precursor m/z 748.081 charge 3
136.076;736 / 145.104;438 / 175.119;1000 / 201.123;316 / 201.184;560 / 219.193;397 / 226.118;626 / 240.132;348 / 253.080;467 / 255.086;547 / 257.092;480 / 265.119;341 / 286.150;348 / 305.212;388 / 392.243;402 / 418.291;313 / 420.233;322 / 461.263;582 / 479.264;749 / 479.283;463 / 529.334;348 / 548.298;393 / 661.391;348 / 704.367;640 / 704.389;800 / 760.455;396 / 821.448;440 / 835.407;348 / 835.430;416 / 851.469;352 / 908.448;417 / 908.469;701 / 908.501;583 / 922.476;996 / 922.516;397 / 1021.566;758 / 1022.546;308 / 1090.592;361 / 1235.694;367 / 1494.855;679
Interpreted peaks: 136.08 = immonium Y; 175.12 = y1; 286.15 = y2-NH3; 305.21 = intact tag; 392.24 = b1; 461.26 = b2-H2O; 479.28 = b2; 704.39 = b4; 821.45 = y6; 851.47 = b5; 908.47 = b6; 922.52 = y7; 1021.57 = y8; 1090.59 = b8-H2O; 1235.69 = y10
Top candidate: (itraq8)-SSPQFGVTLVTYELLQR, confident, 99%
Modifications: an iTRAQ 8-plex tag on the N-terminus; Elemental formula: C95[13C]7H164N25[15N]O30; Calculated mass: 2241.2312 Da; Cleavages seen: 10 of 16; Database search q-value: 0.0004; From protein: EF-hand domain-containing protein (SLC25A12, A0ABI7Z8B5); Location: 589-605; Taxon: Felis catus

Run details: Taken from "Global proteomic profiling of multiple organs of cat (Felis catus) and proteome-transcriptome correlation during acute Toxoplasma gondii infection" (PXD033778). Organism: Felis catus. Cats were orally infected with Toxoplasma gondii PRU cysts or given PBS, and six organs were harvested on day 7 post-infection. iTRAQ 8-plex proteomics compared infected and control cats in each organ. Sample conditions: time: 7 days post-infection. The peptides result from digestion with trypsin. Instrument for these spectra: TripleTOF 5600.